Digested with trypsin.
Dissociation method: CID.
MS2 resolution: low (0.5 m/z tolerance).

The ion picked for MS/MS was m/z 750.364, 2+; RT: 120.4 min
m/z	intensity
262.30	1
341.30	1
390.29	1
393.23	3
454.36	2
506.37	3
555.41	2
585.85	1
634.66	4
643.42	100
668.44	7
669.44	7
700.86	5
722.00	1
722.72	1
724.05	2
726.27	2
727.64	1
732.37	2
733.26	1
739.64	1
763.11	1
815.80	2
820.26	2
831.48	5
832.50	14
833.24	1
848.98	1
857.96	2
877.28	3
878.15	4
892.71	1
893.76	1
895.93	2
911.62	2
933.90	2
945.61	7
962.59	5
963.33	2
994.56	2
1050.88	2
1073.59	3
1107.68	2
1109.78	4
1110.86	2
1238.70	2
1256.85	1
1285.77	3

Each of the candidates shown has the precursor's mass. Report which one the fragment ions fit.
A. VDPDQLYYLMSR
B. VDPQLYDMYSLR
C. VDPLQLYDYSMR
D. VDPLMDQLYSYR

Candidate A: VDPDQLYYLMSR.

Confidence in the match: almost certain, 99%
Peak labels:
y3 393.23
y4 506.37
y10^2+ 643.42
b6 668.44
y5 669.44
y11^2+ 700.86
b7 831.48
y6 832.50
y7 945.61
b8 994.56
y8 1073.59
b9 1107.68
b10 1238.70
y10 1285.77